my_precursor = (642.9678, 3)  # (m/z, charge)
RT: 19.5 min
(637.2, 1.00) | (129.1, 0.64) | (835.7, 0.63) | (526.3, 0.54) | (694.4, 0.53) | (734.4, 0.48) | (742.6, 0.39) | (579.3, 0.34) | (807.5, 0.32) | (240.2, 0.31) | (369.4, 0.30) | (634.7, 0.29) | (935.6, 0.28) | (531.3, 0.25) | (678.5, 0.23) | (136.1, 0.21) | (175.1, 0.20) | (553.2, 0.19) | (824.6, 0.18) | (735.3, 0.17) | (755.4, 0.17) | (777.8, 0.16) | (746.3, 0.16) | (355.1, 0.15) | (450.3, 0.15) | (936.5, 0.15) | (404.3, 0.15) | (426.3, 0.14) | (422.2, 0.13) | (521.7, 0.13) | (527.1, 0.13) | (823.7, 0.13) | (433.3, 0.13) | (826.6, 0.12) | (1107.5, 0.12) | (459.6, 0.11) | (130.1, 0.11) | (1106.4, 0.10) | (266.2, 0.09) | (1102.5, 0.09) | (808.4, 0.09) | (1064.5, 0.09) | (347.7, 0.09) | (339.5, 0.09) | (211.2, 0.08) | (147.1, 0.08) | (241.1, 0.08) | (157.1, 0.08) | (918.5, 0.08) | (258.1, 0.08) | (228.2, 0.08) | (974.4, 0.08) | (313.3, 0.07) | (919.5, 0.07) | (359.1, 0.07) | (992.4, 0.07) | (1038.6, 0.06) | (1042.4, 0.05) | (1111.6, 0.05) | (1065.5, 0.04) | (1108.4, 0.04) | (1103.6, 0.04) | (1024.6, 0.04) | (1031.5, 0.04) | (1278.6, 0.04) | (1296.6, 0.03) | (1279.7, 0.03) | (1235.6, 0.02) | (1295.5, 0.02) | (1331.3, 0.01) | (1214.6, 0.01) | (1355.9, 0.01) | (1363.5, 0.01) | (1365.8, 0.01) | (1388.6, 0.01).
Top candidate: EKDASTCQEQLDEFRK
Match probability: 99%
Close rivals: none in contention
Precursor error: +1.4 ppm; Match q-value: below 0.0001; Protein match: Microtubule-actin cross-linking factor 1, isoforms 1/2/3/4 (Macf1, Q9QXZ0); Observed mass: 1925.882 Da; Order not shown by the fragments: E1-K2, T6-Q8, F14-R15
Assignments: 637.2: prec-H2O+++ | 129.1: y1-H2O+ | 835.7: y14++ | 694.4: y5+ | 742.6: y12++ | 579.3: y4+ | 807.5: y6+ | 240.2: b2-H2O+ | 935.6: y7+ | 531.3: b5+ | 777.8: y13++ | 355.1: b3-H2O+ | 450.3: y3+ | 936.5: y7+ M+1 | 404.3: y6++ | 426.3: b4-H2O+ | 433.3: y3-NH3+ | 826.6: y14-H2O++ | 266.2: b5++ | 1102.5: b10-H2O+ | 808.4: y6+ M+1 | 1064.5: y8+ | 347.7: y5++ | 147.1: y1+ | 918.5: y7-NH3+ | 258.1: b2+ | 974.4: b9-H2O+ | 992.4: b9+ | 1065.5: y8+ M+1 | 1103.6: b10-H2O+ M+1 | 1278.6: y10-NH3+ | 1279.7: y10-NH3+ M+1

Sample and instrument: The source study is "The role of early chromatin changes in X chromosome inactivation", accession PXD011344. The biological material was derived from Mus musculus. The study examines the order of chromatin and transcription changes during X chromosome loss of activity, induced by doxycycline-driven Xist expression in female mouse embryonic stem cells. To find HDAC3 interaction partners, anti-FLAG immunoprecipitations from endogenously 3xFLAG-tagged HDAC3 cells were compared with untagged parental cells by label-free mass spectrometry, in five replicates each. Sample details: strain: TX1072 female embryonic stem cell line or derived clone; material: embryonic stem cell nuclear extract; extract: anti-FLAG immunoprecipitation, on-bead digest. enzyme=trypsin. How were the spectra acquired? On Orbitrap Fusion, using HCD. MS2 resolution: low (0.5 m/z tolerance).